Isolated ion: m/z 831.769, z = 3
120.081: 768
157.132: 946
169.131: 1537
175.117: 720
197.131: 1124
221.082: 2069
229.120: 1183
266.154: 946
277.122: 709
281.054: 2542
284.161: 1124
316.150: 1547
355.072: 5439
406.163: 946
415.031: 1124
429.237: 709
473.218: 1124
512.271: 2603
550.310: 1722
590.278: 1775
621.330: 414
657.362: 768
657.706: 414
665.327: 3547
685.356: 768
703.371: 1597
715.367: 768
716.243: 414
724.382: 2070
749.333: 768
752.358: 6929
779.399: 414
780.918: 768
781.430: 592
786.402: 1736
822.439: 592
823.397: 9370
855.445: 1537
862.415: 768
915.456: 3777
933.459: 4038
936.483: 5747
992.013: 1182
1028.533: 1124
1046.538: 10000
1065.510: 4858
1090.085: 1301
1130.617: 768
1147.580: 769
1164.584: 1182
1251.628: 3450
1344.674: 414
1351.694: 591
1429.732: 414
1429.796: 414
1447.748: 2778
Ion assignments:
175.117: y1
665.327: y5
752.358: y6
823.397: y7
936.483: y8
1065.510: y9
1164.584: y10
1251.628: y11
1447.748: y13
724.382: y13²⁺
780.918: y14²⁺
590.278: b5
703.371: b6
933.459: b8
1046.538: b9
1147.580: y10-NH3
1429.732: y13-H2O
715.367: y13-H2O²⁺
685.356: b6-H2O
786.402: b7-H2O
915.456: b8-H2O
1028.533: b9-H2O
157.132: a2
197.131: int PV
229.120: int VE
284.161: int PVS
316.150: int SVE
406.163: int FEE
429.237: int SVEL
512.271: int PVSVE
120.081: imm F
Best match: AIFEELTEIPVSVELASDFLDR, highly likely
Formula: C113H177N25O38
Calculated monoisotopic mass: 2492.2686 Da
Cleavages seen: 12 of 21
Precursor neutral mass: 2492.285 Da

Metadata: Sample conditions: organism: Schwanniomyces etchellsii; strain: CECT 11406; material: yeast cells. Digestion protease: trypsin. Tandem mass spectra were obtained on TripleTOF 6600+.